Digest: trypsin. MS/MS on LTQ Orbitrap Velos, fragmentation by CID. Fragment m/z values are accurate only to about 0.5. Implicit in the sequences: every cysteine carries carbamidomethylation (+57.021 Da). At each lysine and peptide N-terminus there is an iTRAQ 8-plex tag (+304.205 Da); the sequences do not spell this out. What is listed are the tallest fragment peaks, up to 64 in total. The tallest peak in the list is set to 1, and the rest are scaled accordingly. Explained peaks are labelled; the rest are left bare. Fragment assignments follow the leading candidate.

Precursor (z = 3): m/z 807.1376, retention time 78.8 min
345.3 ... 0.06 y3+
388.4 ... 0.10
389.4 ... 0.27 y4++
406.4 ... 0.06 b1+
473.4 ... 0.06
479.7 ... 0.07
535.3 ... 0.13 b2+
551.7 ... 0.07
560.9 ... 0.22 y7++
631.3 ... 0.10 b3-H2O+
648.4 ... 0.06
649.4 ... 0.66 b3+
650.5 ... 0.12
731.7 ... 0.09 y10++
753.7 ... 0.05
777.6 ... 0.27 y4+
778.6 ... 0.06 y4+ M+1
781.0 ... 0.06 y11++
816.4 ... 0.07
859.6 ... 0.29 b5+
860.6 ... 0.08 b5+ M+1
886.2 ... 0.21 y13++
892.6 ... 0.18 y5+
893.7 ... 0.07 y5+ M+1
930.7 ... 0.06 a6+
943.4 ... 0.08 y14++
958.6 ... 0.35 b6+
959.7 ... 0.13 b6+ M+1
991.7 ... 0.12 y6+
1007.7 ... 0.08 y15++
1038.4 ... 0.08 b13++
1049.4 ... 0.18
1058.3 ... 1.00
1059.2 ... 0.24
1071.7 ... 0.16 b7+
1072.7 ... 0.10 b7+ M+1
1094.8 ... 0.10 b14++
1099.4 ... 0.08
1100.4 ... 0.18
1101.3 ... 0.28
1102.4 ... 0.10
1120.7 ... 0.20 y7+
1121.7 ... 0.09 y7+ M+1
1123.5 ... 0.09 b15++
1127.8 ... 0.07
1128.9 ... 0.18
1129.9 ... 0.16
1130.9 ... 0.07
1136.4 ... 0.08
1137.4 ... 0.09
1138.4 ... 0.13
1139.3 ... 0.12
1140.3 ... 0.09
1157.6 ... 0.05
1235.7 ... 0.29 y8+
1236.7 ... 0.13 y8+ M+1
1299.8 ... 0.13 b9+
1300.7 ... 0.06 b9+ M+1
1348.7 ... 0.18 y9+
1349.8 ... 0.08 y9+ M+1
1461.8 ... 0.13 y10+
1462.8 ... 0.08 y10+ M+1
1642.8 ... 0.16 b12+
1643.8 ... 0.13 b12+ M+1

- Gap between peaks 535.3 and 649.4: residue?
  They sit 114.1 apart, and that matches asparagine (N) (residue mass 114.0).

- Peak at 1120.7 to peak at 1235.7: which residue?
  Delta = 115.0; match: aspartate (D) (residue mass 115.0).

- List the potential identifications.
  TENPLVLIDEVDKIGR, almost certain

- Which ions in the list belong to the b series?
  b1, b2, b3, b5, b6, b7, b9, b12, b13, b14 and b15.

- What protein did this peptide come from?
  Lon protease homolog, mitochondrial (Lonp1, Q924S5, Rattus norvegicus), residues 572 to 587.

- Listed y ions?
  y3, y4, y5, y6, y7, y8, y9, y10, y11, y13, y14 and y15.

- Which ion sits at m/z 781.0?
  Peak m/z 781.0 -> y11++: the last 11 residues (VLIDEVDKIGR), charge 2+.